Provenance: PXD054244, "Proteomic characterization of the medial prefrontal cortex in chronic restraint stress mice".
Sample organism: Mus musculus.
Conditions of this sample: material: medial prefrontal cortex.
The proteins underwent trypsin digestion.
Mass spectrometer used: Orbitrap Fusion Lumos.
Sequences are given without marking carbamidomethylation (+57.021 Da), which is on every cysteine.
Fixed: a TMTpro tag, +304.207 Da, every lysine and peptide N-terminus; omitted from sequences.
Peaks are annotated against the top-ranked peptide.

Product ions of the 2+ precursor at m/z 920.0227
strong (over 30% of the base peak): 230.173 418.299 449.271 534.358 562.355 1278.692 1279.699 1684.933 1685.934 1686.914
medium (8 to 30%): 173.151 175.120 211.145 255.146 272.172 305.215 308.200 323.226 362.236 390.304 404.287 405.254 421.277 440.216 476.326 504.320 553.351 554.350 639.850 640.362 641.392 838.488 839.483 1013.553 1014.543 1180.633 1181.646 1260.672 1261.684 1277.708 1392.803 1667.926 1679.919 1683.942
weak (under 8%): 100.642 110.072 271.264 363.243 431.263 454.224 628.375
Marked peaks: y1 at 175.12 | y2-NH3 at 255.15 | y2 at 272.17 | whole tag at 305.22 | int. LPP at 308.20 | b1 at 362.24 | a2 at 421.28 | b2-H2O at 431.26 | int. PPASS at 440.22 | b2 at 449.27 | a3 at 534.36 | y5 at 553.35 | b3 at 562.36 | b4-H2O at 641.39 | y8 at 838.49 | y12 at 1180.63 | b10-H2O at 1181.65 | y13-NH3 at 1260.67 | y13 at 1277.71
Proposed sequence: GSLPPASSPTSPALPR (99%)
Mods: only the fixed ones; Theoretical neutral mass: 1838.0223 Da; Error: +4.7 ppm; Intensity explained: 37%; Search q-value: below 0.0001; Protein: SH3 and multiple ankyrin repeat domains protein 1 (Shank1, D3YZU1); Protein positions: 1131-1146; Measured neutral mass: 1838.031 Da; Stretches of unproven order: P5-S8, P9-S11, P12-L14